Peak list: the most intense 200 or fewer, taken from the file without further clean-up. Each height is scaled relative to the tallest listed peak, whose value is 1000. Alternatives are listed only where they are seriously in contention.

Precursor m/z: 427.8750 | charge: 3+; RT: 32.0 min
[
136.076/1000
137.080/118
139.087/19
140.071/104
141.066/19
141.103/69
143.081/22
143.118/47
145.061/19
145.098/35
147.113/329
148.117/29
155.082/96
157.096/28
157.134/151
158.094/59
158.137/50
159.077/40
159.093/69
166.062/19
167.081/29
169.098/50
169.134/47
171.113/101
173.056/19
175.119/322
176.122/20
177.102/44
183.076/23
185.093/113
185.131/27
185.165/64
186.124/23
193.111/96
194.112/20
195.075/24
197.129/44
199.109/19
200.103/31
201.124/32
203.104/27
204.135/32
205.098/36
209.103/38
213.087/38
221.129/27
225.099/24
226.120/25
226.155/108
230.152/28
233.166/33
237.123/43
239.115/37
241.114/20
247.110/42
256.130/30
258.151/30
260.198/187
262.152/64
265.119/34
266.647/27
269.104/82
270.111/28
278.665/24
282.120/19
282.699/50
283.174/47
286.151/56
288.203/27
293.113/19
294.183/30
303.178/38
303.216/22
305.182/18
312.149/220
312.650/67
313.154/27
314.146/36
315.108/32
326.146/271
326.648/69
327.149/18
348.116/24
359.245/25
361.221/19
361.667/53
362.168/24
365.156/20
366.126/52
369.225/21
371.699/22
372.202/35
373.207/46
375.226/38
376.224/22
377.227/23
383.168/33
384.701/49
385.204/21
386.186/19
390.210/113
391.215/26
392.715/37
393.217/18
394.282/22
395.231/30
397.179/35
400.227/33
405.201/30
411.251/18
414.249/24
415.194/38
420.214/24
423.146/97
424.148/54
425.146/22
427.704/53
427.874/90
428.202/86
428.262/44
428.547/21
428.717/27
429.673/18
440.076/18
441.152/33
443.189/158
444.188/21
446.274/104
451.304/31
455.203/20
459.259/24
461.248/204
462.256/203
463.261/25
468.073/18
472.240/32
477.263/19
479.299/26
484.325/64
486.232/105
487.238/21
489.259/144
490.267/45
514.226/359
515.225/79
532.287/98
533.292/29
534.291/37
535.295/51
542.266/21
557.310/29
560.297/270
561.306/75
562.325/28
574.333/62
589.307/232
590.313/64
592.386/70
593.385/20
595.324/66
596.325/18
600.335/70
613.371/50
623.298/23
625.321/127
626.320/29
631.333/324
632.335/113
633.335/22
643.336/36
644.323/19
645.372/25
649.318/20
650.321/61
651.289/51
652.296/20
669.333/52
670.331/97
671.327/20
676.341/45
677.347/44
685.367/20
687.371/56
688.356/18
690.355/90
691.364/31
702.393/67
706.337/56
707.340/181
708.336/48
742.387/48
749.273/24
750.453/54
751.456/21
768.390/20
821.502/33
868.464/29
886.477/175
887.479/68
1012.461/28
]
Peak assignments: y1 = 175.119; y2 = 303.178; y3 = 489.259; y4 = 560.297; y5 = 631.333; y6 = 768.390; y6^2+ = 384.701; y7^2+ = 420.214; b2 = 314.146; b3 = 443.189; b4 = 514.226; b5 = 651.289; b5^2+ = 326.146; b6^2+ = 361.667; b7^2+ = 397.179; y1-17 = 158.094; y3-17 = 472.240; a2 = 286.151; a3 = 415.194; a4 = 486.232; p^3+ = 427.874; AWQ internal = 386.186; W immonium = 159.093; y1 M+1 = 176.122; b5^2+ M+1 = 326.648; b5^2+ M+2 = 327.149; b6^2+ M+1 = 362.168; y6^2+ M+1 = 385.204; b3 M+1 = 444.188; a4 M+1 = 487.238; y3 M+1 = 490.267; b4 M+1 = 515.225; y5 M+1 = 632.335; y5 M+2 = 633.335; b5 M+1 = 652.296
Proposed peptide: [Acetyl]-RDEAHAAWQR (prob. 0.80); something else (prob. 0.20)
Measured neutral mass: 1280.603 Da

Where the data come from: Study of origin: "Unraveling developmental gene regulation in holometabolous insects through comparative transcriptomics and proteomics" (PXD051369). The sample was obtained from Bombyx mori. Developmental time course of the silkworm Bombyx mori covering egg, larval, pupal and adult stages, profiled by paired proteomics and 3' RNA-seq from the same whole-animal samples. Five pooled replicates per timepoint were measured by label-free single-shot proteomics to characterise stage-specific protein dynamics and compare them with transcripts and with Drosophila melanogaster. Sample conditions: material: whole animal; time: pupa, day 3 post-pupation; stage: pupa. The protease used was trypsin. Recorded with HCD fragmentation (instrument: Orbitrap Exploris 480).